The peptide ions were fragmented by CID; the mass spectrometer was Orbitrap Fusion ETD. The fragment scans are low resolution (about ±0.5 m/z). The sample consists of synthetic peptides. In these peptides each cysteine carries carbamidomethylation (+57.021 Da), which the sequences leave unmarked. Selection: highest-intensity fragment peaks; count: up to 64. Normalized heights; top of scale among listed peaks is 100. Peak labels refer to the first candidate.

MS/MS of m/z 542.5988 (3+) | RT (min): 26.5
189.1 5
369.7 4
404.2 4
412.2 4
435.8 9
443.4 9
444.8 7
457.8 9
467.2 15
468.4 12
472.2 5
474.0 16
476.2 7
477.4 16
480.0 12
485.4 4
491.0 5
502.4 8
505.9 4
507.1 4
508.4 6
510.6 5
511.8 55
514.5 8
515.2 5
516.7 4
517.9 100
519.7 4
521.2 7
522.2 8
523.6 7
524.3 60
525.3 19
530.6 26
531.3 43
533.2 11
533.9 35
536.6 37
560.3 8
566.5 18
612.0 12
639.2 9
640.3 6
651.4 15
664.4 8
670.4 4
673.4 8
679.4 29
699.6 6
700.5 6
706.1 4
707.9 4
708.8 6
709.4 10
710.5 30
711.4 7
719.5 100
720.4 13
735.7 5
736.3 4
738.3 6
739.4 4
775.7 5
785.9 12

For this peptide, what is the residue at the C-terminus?
It is glycine (G).

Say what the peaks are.
y2 +LG = 189.1, y4 +SQ = 404.2, y5 +R = 560.3, y6 +L = 673.4, y8++ +NT = 444.8, b5 = 639.2, b6 +V = 738.3, b8++ +NT = 477.4, b9++ +L = 533.9, b10++ +R = 612.0, b12++ +SQ = 719.5, b12+++ = 480.0, b13+++ +L = 517.9, b12-H2O++ = 710.5, precursor-H2O+++ = 536.6, b6 isotope = 739.4

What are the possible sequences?
1) NHEEEVNTLRSQLG [very strong, 99%]

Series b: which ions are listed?
b5, b6, b8, b9, b10, b12 and b13.